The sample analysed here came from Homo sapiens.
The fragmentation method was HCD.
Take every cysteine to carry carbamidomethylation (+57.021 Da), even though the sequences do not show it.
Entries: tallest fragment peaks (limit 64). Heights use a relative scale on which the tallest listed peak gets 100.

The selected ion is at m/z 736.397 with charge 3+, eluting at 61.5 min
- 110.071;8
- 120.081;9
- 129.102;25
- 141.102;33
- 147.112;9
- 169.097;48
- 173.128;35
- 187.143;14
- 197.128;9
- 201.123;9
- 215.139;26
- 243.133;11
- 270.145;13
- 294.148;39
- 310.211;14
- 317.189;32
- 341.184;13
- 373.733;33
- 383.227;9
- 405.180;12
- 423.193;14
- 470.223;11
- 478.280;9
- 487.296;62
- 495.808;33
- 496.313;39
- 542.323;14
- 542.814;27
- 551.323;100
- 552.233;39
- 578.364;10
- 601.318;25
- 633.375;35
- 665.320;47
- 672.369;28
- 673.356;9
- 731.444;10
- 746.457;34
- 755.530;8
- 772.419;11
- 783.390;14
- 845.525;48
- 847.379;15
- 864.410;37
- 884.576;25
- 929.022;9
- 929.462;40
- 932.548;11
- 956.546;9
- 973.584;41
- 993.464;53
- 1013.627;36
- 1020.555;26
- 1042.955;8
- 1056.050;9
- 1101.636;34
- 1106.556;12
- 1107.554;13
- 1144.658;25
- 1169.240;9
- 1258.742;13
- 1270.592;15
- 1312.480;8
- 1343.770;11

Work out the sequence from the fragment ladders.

The precursor m/z of 736.397 at charge 3+ translates to a neutral mass of 2206.169 Da.

y-ion series, C-terminus onward, starting at 19.018 (water plus a proton):
y1 147.112: +128.094 = K
y2 294.148: +147.036 = M(+15.99)
y3 423.193: +129.045 = E
y4 552.233: +129.040 = E
y5 665.320: +113.087 = L/I
y7 864.410: +199.090 = a gap consistent with A + Q
y8 993.464: +129.054 = E
y9 1106.556: +113.092 = L/I
Last y ion to whole peptide (MH+): 1100.62 = an unresolved gap

The b series is read from the N-terminus and starts from a proton (1.007):
b2 169.097: +168.090 = a gap consistent with A + P
b3 270.145: +101.048 = T
b4 383.227: +113.082 = L/I
b5 496.313: +113.086 = L/I
b6 633.375: +137.062 = H
b7 746.457: +113.082 = L/I
b8 845.525: +99.068 = V
b9 973.584: +128.059 = Q
b10 1101.636: +128.052 = Q
b12 1343.770: +242.134 = a gap consistent with E + L/I, or K + N

Result: [gap 168.090]TLLHLVQQLE[gap 199.090]LEEM[+15.9949]K, incomplete where a mass is shown. I and L are not distinguished.

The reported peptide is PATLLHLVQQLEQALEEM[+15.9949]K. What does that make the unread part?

- PA: calculated 168.090, observed 168.090
- QA: calculated 199.096, observed 199.090
Whole peptide: calculated 2206.167 Da, measured 2206.169.

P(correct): 0.99
Identified fragments: 110.071: imm. H, 129.102: y1-H2O, 141.102: a2, 147.112: y1, 169.097: b2, 187.143: int TL-CO, 197.128: int TL-H2O, 215.139: int TL, 243.133: int LE, 270.145: b3, 294.148: y2, 317.189: b6^2, 373.733: b7^2, 383.227: b4, 405.180: y3-H2O, 423.193: y3, 478.280: int HLVQ, 487.296: b9^2, 496.313: b5, 542.323: b10-H2O^2, 542.814: b10-NH3^2, 551.323: b10^2, 552.233: y4, 601.318: y5-CH4SO, 633.375: b6, 665.320: y5, 746.457: b7, 845.525: b8, 847.379: y7-NH3, 864.410: y7, 929.462: y8-CH4SO, 956.546: b9-NH3, 973.584: b9, 993.464: y8, 1101.636: b10, 1106.556: y9, 1107.554: y9+i, 1343.770: b12